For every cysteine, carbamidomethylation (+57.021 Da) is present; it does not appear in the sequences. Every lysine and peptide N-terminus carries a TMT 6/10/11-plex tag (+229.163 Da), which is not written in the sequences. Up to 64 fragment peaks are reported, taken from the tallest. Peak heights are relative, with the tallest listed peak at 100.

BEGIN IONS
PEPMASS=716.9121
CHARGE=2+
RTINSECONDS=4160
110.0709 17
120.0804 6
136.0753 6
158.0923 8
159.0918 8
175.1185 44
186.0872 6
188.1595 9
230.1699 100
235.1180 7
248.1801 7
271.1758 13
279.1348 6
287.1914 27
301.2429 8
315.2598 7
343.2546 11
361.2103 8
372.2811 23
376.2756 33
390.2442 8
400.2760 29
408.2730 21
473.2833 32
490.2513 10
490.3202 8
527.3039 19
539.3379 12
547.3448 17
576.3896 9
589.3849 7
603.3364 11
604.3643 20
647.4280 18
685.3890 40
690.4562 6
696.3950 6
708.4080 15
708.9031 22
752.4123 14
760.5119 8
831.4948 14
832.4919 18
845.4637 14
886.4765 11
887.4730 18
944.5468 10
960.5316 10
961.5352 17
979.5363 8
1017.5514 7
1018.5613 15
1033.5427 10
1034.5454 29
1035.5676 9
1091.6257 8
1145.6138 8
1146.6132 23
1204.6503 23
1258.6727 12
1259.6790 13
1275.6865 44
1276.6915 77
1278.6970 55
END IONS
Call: GLFGLNEGQLR
Estimated probability: 99%
Modifications: only the fixed ones
Calculated monoisotopic mass: 1431.8037 Da
Precursor error: +4.1 ppm
Bond coverage: 9 of 10
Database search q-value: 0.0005
Organism: Mus musculus
Precursor neutral mass: 1431.810 Da
What each peak is:
  175.1185 y1
  473.2833 y4
  886.4765 y8
  1033.5427 y9
  1146.6132 y10
  287.1914 b1
  400.2760 b2
  547.3448 b3
  604.3643 b4
  831.4948 b6
  960.5316 b7
  1017.5514 b8
  1145.6138 b9
  158.0923 y1-NH3
  271.1758 y2-NH3
  372.2811 a2
  120.0804 immonium F
  230.1699 cleaved tag

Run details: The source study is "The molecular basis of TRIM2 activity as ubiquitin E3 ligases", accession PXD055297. The study's record names Homo sapiens and Mus musculus. The sample: method: TMT isobaric labelling, high pH reversed-phase fractionation, nanoLC-MS/MS DDA; fraction: fraction 3. Digestion protease: trypsin. Fragmentation mode: HCD.